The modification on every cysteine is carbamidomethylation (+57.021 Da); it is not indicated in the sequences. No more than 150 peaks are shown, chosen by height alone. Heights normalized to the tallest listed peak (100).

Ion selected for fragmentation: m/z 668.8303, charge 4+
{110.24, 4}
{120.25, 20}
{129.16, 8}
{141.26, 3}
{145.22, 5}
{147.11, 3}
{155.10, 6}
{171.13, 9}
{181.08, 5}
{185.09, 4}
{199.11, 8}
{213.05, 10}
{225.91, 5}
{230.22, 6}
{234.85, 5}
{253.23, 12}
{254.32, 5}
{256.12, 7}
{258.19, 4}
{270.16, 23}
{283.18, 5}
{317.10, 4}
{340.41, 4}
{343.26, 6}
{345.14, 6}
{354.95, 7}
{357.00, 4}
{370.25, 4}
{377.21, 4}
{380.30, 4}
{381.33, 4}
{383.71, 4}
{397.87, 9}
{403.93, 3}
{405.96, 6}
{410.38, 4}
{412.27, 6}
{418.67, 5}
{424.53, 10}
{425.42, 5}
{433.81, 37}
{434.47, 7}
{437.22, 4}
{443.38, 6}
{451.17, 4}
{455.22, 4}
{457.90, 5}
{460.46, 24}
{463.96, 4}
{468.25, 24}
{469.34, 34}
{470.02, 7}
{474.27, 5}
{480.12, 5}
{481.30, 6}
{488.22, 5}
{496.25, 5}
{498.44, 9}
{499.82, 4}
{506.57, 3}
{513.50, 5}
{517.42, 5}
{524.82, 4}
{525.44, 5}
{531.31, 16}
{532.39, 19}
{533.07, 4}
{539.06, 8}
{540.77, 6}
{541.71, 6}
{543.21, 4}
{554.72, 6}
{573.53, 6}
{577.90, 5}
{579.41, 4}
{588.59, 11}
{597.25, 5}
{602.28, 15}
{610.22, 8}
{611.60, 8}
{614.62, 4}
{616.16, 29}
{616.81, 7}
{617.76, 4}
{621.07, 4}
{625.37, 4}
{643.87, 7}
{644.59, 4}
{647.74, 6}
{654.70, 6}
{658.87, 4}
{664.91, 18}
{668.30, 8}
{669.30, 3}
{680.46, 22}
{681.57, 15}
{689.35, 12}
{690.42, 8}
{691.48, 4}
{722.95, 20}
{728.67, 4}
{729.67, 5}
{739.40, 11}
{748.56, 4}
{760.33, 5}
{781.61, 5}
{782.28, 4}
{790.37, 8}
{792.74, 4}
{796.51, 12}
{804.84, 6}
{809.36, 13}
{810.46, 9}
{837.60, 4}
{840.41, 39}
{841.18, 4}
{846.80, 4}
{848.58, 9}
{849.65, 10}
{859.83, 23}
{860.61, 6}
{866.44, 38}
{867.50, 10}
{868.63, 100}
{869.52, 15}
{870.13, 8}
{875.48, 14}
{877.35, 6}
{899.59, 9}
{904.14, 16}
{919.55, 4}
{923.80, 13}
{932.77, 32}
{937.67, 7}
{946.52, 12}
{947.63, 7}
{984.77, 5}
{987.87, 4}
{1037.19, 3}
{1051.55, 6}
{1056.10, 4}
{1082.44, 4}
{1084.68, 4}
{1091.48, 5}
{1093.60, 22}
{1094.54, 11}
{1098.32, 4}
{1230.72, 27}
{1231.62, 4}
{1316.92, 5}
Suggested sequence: LRPTPDEGAGSFTLHFAGESAGPTEK (prob. 99%)
Precursor mass error: +1.6 ppm
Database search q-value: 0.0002
Protein: AMP-binding protein (KEC54_12170, A0AAX3WL43)
Position in protein: 144-169
Measured neutral mass: 2671.292 Da
Annotation: 868.63 y17 2+; 840.41 y16 2+; 866.44 b8; 433.81 b8 2+; 469.34 b9 2+; 932.77 y19 2+; 1230.72 y12; 468.25 b4; 270.16 b2; 680.46 b6; 1093.60 y11; 722.95 y14 2+; 120.25 imm. F; 531.31 y5; 904.14 y18 2+; 602.28 y6; 875.48 y9; 809.36 b7; 796.51 y15 2+; 946.52 y10; 689.35 y7; 253.23 b2-NH3; 1094.54 y11 M+1; 867.50 b8 M+1; 899.59 b17 2+; 947.63 y10 M+1; 474.27 y4; 377.21 y3; 1231.62 y12 M+1; 147.11 y1

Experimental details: The origin of the sample is Methylorubrum extorquens PA1. Enzymatic digestion was performed using trypsin. Recorded with HCD fragmentation (instrument: Orbitrap Fusion). Low-resolution MS/MS; allow 0.5 m/z on fragment masses.